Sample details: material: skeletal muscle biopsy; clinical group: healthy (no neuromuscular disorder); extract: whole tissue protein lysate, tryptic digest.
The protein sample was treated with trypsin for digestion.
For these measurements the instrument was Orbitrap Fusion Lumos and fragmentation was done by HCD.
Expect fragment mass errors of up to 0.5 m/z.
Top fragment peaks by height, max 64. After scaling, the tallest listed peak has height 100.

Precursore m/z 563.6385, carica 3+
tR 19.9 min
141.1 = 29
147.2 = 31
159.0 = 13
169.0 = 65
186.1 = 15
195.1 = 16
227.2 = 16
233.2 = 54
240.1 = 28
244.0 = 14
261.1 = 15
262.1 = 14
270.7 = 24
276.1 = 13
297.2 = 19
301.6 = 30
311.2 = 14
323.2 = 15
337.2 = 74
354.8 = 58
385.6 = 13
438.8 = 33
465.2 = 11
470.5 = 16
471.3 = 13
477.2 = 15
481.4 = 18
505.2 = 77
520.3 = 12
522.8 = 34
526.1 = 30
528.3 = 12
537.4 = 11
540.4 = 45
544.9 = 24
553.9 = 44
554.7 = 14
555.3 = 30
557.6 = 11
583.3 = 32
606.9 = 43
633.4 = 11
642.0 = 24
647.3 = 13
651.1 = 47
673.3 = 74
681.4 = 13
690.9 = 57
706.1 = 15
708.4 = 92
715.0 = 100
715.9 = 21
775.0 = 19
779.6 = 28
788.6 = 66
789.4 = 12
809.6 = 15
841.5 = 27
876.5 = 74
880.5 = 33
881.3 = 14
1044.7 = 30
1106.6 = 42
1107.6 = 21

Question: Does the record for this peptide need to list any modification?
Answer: No modifications to list.

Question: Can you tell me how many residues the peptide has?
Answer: The peptide is 14 residues long.

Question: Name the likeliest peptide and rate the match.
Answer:
* LFKGHPETLEKFDK [confident, 99%]

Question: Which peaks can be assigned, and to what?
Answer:
m/z 715.0: y12 2+
m/z 505.2: y8 2+
m/z 337.2: y8 3+
m/z 788.6: y13 2+
m/z 233.2: a2
m/z 651.1: y11 2+
m/z 553.9: y9 2+
m/z 1106.6: y9
m/z 880.5: y7
m/z 583.3: b5
m/z 147.2: y1
m/z 526.1: y13 3+
m/z 555.3: a5
m/z 779.6: y6 or y13-H2O 2+
m/z 270.7: b7 3+
m/z 544.9: y9-H2O 2+
m/z 1107.6: y9 M+1
m/z 195.1: b3 2+
m/z 809.6: b7
m/z 477.2: y12 3+
m/z 261.1: b2
m/z 881.3: y7 M+1
m/z 537.4: y4

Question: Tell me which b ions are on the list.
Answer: b2, b3, b5 and b7.